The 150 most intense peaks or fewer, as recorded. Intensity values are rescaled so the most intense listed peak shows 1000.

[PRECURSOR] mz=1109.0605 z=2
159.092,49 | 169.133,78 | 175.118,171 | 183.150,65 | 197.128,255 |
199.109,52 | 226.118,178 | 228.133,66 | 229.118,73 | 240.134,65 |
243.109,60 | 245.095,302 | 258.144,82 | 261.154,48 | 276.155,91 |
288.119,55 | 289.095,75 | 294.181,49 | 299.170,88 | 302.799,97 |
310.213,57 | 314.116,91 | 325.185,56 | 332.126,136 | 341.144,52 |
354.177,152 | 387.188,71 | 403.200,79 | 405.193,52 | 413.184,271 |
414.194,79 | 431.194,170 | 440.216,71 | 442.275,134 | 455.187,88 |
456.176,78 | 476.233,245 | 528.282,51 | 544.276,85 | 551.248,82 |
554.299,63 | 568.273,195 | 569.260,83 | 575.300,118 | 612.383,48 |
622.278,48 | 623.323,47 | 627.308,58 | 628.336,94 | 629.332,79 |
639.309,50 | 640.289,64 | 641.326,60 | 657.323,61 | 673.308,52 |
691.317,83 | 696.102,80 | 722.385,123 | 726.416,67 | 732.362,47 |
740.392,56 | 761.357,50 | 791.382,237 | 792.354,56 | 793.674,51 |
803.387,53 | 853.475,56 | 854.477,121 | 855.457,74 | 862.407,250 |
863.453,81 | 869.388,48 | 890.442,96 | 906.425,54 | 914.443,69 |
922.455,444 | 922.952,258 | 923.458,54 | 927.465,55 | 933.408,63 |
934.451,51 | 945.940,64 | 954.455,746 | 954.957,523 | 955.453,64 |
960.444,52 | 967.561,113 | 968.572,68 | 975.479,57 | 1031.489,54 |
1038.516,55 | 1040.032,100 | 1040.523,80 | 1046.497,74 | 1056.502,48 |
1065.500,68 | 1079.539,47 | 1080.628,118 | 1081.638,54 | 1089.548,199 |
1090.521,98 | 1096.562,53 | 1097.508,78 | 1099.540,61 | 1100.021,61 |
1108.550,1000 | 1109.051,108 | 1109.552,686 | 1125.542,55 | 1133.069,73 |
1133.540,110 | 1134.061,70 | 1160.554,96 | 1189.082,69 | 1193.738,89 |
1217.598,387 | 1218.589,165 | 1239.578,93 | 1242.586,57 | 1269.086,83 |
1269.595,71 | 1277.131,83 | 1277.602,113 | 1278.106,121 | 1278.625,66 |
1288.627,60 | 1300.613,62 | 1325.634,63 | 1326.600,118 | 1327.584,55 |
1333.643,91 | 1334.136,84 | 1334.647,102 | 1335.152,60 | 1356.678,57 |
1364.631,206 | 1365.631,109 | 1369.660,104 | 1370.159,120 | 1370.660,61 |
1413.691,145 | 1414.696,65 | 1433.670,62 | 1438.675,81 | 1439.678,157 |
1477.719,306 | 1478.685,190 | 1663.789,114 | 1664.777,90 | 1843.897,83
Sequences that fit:
- [+42.0106]-LGIPMSVLM[+15.9949]GANIASEVAEEK (weak)
Precursor neutral mass: 2216.106 Da
Explained peaks:
- internal-GAN, 243.11
- y2-H2O, 258.14
- y2, 276.16
- internal-ASE, 288.12
- internal-ANI, 299.17
- y3-H2O, 387.19
- y3, 405.19
- y4, 476.23
- internal-PMSVL, 528.28
- b5, 554.30
- y5, 575.30
- b6-H2O, 623.32
- b6, 641.33
- b7-H2O, 722.39
- b7, 740.39
- y7, 791.38
- b8, 853.48
- y8, 862.41
- y9, 975.48
- y10, 1089.55
- prec++, 1109.05
- y11, 1160.55
- y12, 1217.60
- y13, 1364.63
- y13 isotope, 1365.63
- y14, 1477.72
- y16, 1663.79

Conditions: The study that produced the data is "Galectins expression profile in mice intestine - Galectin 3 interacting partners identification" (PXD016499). This sample is of Mus musculus origin. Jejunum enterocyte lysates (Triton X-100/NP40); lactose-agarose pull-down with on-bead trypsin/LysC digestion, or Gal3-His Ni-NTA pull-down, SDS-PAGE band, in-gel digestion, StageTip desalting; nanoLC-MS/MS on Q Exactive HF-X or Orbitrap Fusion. The peptides result from digestion with trypsin. Fragmentation by HCD.